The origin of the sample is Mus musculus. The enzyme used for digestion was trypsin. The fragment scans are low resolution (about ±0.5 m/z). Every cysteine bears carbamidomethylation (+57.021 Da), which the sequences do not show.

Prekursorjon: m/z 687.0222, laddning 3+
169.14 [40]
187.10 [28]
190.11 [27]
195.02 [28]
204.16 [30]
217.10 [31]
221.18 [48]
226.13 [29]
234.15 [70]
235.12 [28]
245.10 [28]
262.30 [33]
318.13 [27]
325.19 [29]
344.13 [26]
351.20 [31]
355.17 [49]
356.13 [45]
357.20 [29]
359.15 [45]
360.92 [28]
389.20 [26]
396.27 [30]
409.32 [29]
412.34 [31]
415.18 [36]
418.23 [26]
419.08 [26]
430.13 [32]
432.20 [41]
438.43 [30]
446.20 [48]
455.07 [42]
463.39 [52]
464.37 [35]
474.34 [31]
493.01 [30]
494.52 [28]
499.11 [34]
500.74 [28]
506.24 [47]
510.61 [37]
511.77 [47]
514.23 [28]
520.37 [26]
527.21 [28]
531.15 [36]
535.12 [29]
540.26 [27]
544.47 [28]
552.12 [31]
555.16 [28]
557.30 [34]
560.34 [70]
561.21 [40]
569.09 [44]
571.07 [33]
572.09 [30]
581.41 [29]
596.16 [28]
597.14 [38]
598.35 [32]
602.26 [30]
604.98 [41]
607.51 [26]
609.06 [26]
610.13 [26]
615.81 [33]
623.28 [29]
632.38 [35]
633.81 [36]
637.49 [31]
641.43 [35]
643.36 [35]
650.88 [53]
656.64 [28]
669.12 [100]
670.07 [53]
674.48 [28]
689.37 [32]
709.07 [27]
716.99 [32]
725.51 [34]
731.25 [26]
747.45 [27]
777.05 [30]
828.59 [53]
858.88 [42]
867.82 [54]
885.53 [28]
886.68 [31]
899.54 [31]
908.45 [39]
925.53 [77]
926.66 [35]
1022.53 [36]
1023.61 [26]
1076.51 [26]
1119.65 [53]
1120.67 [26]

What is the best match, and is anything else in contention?
(ac)-M(ox)QAGPVQAVPPPPPVATESK 0.99

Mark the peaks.
  190.11 b1
  234.15 y2
  318.13 b2
  389.20 b3
  418.23 a4
  446.20 b4
  511.77 y10^2
  560.34 y11^2
  607.51 b12-18^2
  610.13 y12^2
  828.59 y8
  925.53 y9
  926.66 y9 isotope
  1022.53 y10
  1023.61 y10 isotope
  1119.65 y11
  1120.67 y11 isotope